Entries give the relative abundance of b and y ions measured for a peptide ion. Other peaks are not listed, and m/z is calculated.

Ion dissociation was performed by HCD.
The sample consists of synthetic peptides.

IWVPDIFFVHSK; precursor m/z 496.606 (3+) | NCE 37
147.113, Intensität 2 = y1+
234.145, Intensität 29 = y2+
300.171, Intensität 100 = b2+
371.204, Intensität 73 = y3+
382.708, Intensität 3 = y6++
399.239, Intensität 14 = b3+
439.250, Intensität 5 = y7++
470.272, Intensität 32 = y4+
545.290, Intensität 22 = y9++
611.319, Intensität 2 = b5+
617.341, Intensität 53 = y5+
724.403, Intensität 3 = b6+
764.409, Intensität 50 = y6+
877.493, Intensität 25 = y7+
992.520, Intensität 29 = y8+
1089.573, Intensität 24 = y9+

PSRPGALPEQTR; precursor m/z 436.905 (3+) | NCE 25
175.119, Intensität 2 = y1+
276.167, Intensität 1 = y2+
283.656, Intensität 13 = b6++
315.664, Intensität 97 = y5++
340.198, Intensität 45 = b7++
341.193, Intensität 4 = b3+
372.206, Intensität 3 = y6++
388.724, Intensität 5 = b8++
404.225, Intensität 12 = y3+
436.235, Intensität 3 = y8++
453.246, Intensität 2 = b9++
533.268, Intensität 17 = y4+
562.812, Intensität 2 = y10++
566.305, Intensität 56 = b6+
606.328, Intensität 22 = y11++
630.321, Intensität 100 = y5+
679.389, Intensität 48 = b7+

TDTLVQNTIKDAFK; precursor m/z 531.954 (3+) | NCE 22
217.082, Intensität 31 = b2+
318.130, Intensität 8 = b3+
365.218, Intensität 2 = y3+
431.214, Intensität 3 = b4+
532.790, Intensität 15 = y9++
582.325, Intensität 47 = y10++
638.867, Intensität 29 = y11++
689.390, Intensität 100 = y12++
746.904, Intensität 13 = y13++

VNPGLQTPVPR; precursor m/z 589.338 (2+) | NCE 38
175.119, Intensität 6 = y1+
214.119, Intensität 24 = b2+
272.172, Intensität 24 = y2+
371.240, Intensität 3 = y3+
468.293, Intensität 68 = y4+
482.782, Intensität 39 = y9++
569.341, Intensität 50 = y5+
697.399, Intensität 56 = y6+
810.483, Intensität 25 = y7+
867.505, Intensität 66 = y8+
964.557, Intensität 100 = y9+

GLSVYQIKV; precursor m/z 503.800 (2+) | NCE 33
118.086, Intensität 7 = y1+
171.113, Intensität 70 = b2+
246.181, Intensität 76 = y2+
258.145, Intensität 32 = b3+
325.697, Intensität 6 = y5++
357.213, Intensität 3 = b4+
359.265, Intensität 40 = y3+
445.261, Intensität 2 = b8++
487.324, Intensität 21 = y4+
520.277, Intensität 2 = b5+
648.335, Intensität 1 = b6+
650.387, Intensität 100 = y5+
749.456, Intensität 20 = y6+
836.488, Intensität 79 = y7+

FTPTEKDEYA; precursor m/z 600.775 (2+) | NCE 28
249.123, Intensität 17 = b2+
253.118, Intensität 4 = y2+
476.717, Intensität 100 = y8++
527.240, Intensität 3 = y9++
625.283, Intensität 2 = y5+
754.325, Intensität 3 = y6+
855.373, Intensität 5 = y7+
948.431, Intensität 2 = b8+
952.426, Intensität 30 = y8+